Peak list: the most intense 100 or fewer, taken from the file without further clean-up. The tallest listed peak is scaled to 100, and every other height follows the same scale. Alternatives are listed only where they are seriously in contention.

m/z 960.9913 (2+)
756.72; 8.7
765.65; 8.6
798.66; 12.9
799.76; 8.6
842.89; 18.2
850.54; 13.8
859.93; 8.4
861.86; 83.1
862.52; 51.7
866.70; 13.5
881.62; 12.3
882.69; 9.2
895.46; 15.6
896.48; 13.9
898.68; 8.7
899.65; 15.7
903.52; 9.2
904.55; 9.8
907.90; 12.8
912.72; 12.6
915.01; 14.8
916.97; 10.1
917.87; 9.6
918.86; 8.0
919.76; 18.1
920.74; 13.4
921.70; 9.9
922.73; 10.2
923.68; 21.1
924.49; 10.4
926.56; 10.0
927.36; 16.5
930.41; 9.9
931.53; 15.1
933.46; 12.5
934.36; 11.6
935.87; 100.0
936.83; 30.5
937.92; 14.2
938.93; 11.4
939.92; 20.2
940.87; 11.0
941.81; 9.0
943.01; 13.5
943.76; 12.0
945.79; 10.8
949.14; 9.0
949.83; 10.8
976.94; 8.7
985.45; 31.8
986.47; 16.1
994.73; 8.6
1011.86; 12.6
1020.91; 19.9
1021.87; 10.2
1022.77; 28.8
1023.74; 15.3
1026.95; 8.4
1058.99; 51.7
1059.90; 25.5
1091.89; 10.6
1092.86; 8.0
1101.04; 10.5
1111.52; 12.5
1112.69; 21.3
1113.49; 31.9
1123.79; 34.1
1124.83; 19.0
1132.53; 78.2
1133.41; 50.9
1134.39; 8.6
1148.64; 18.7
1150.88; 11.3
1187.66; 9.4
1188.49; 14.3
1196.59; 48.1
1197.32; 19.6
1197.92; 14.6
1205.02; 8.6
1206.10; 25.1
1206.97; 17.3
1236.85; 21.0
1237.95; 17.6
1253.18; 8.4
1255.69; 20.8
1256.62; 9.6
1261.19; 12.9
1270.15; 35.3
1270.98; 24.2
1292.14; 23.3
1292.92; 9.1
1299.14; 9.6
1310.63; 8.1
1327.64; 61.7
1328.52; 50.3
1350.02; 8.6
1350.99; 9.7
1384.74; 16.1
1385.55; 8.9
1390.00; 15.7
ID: GQASEVLLTGDFLEWQK
Match probability: 0.90
Chemical formula: C87H133N21O28
Precursor mass error: +2.7 ppm
Share of listed intensity explained: 11%
Bond coverage: 5 of 16
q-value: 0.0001
Peak assignments: b8 at 798.66; b8 M+1 at 799.76; y6 at 850.54; b9-H2O at 881.62; b9 at 899.65; y8 at 1022.77; y8 M+1 at 1023.74; y9 at 1123.79; y9 M+1 at 1124.83; y10 at 1236.85; y10 M+1 at 1237.95; y11 at 1350.02

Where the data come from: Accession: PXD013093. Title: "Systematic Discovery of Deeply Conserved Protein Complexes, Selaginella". Origin (species): Selaginella moellendorffii. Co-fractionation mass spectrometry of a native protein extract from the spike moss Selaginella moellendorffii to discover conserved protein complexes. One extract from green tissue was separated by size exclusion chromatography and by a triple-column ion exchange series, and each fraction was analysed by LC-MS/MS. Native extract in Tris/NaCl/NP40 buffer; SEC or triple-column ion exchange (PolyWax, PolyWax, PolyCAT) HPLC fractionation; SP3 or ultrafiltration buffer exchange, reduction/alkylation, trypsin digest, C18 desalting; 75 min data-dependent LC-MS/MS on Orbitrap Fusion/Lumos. For digestion, trypsin was used. For these measurements the instrument was Orbitrap Fusion Lumos. The fragment scans are low resolution (about ±0.5 m/z).